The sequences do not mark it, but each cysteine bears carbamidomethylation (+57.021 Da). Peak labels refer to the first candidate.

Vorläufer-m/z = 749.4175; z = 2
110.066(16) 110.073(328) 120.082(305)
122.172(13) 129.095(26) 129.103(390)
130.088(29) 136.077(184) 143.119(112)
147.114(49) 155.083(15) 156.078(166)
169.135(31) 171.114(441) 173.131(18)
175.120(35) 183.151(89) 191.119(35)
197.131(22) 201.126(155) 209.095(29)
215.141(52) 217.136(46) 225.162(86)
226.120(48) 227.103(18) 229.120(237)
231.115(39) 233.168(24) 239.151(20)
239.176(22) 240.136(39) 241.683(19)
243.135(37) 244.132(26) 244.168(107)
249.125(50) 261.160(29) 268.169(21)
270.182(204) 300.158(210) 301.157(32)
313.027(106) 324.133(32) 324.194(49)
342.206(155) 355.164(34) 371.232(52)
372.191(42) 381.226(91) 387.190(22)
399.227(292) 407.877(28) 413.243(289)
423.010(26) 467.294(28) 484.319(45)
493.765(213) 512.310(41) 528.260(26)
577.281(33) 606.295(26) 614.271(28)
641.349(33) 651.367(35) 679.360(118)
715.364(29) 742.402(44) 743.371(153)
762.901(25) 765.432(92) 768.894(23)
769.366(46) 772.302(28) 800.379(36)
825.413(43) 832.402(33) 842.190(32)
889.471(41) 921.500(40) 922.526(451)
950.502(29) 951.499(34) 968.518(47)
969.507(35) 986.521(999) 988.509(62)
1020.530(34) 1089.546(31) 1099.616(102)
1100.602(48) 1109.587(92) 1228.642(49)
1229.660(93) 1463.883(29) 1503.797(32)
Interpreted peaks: 147.114 [y(1) +K], 244.168 [y(2) +P], 381.226 [y(3) +H], 528.260 [y(4) +M[Oxidation]], 641.349 [y(5) +L], 742.402 [y(6) +T], 889.471 [y(7) +F], 986.521 [y(8) +P], 493.765 [y(8) 2+], 1099.616 [y(9) +L], 1228.642 [y(10) +E], 171.114 [b(2) +VA], 270.182 [b(3) +V], 399.227 [b(4) +E], 512.310 [b(5) +L], 129.103 [y(1)-H2O], 130.088 [y(1)-NH3], 922.526 [y(8)-CH4SO], 968.518 [y(8)-H2O], 969.507 [y(8)-NH3], 143.119 [a(2)], 371.232 [a(4)], 484.319 [a(5)], 197.131 [int. TL-H2O], 201.126 [int. VE-CO], 215.141 [int. TL], 229.120 [int. VE], 231.115 [int. FT-H2O], 243.135 [int. EL], 249.125 [int. FT], 300.158 [int. AVE], 324.194 [int. VEL-H2O], 342.206 [int. VEL], 413.243 [int. AVEL], 110.073 [Imm-H], 120.082 [Imm-F]
First choice: VAVELPFTLM[Oxidation]HPK
How sure: very high
Calculated mass: 1496.8061 Da | Precursor mass error: +9.6 ppm | Backbone bonds with an ion: 11 of 12 | Protein match: Beta-arrestin-1 (ARRB1, P49407) | Residues: 343-355 | Organism: Homo sapiens

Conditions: The specimen is from Homo sapiens. Fragmentation technique: HCD.